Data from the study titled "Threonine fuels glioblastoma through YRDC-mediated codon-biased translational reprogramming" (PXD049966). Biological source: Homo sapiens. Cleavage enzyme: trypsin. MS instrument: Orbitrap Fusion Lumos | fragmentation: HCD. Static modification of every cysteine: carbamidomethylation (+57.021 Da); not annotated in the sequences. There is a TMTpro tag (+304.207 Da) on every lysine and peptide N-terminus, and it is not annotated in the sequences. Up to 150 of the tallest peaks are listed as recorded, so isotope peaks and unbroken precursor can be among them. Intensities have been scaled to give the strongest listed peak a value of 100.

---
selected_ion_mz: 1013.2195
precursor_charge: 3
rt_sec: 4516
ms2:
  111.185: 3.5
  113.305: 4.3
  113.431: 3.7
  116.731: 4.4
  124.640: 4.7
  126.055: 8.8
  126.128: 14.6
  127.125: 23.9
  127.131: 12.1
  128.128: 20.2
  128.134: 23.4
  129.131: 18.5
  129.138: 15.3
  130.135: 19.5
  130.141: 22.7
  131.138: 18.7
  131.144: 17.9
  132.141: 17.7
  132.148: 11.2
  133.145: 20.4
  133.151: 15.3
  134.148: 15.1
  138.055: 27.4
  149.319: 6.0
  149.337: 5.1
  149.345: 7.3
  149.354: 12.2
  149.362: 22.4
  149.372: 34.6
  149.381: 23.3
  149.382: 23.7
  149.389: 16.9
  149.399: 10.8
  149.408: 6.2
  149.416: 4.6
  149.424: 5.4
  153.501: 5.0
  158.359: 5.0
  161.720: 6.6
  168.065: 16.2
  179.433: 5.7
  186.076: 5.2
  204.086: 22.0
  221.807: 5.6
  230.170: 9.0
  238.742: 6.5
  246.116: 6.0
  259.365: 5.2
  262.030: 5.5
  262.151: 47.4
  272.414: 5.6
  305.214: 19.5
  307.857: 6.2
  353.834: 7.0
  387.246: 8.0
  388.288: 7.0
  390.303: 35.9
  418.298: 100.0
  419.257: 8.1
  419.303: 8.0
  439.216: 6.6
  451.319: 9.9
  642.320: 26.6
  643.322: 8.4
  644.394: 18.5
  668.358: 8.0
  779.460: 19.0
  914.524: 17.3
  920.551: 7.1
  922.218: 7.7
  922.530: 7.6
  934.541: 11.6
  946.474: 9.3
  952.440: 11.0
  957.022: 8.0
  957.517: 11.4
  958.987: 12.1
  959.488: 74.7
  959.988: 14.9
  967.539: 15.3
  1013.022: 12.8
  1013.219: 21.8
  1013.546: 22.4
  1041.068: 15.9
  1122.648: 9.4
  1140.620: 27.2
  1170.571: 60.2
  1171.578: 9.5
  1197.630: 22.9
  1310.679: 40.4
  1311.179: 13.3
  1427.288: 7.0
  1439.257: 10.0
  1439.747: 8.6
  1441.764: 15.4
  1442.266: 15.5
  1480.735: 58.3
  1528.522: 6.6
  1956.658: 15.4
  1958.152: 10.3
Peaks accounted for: tag reporter at 126.128, tag reporter at 127.125, tag reporter at 127.131, tag reporter at 128.128, tag reporter at 128.134, tag reporter at 129.131, tag reporter at 129.138, tag reporter at 130.135, tag reporter at 130.141, tag reporter at 131.138, tag reporter at 131.144, tag reporter at 132.141, tag reporter at 132.148, tag reporter at 133.145, tag reporter at 133.151, tag reporter at 134.148, y2 at 262.151, intact tag at 305.214, a1 at 390.303, b1 at 418.298, b1 iso1 at 419.303, y6 at 642.320, y6 iso1 at 643.322, b3 at 644.394, b9^2 at 779.460, internal PESPAK at 914.524, b12^2 at 934.541, y16^2 at 957.022, b6 at 957.517, precursor^3 at 1013.219, precursor^3 iso1 at 1013.546, y18^2 at 1041.068, y12 at 1170.571, y12 iso1 at 1171.578, y21^2 at 1197.630, y23^2 at 1310.679, y23^2 iso1 at 1311.179, y15 at 1480.735
Proposed sequence: IPEPESPAKPNVPTASTAPPADSR
ID confidence: probable
Modified residues: only the fixed ones; Calculated mass: 3036.6377 Da; Precursor mass error: -0.3 ppm; Share of listed intensity explained: 56%; Bond coverage: 8 of 23; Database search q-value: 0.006; Precursor neutral mass: 3036.637 Da